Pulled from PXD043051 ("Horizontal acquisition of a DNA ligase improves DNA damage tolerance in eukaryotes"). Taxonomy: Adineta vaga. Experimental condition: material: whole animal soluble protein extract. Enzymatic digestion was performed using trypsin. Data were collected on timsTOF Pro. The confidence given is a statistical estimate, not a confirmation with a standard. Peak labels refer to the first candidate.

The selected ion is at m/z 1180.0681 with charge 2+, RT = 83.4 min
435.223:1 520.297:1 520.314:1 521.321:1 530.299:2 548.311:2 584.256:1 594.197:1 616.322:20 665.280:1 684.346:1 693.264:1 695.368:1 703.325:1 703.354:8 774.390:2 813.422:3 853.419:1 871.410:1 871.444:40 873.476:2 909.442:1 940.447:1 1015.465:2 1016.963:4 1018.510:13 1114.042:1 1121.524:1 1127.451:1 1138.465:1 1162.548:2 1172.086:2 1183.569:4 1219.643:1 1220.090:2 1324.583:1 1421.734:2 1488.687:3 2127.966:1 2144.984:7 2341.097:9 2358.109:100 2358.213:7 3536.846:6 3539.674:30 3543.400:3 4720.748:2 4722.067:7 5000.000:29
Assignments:
y5 616.32
y8 871.44
y9 1018.51
y18 2144.98
b5 548.31
b12 1488.69
y18-NH3 2127.97
b5-H2O 530.30
b8-NH3 909.44
b11-NH3 1324.58
a5 520.31
internal TIGY 435.22
Peptide: LTIGYYTNDNWFSPAPAC(cam)IR
Probability correct: 0.85
Mods: carbamidomethylation on C18; Formula: C108H155N27O31S; Bond coverage: 5 of 19; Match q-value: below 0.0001; Precursor neutral mass: 2358.122 Da; Residues whose order the peaks leave open: L1-T2, I3-Y5, Y6-W11, S13-A15, P16-R20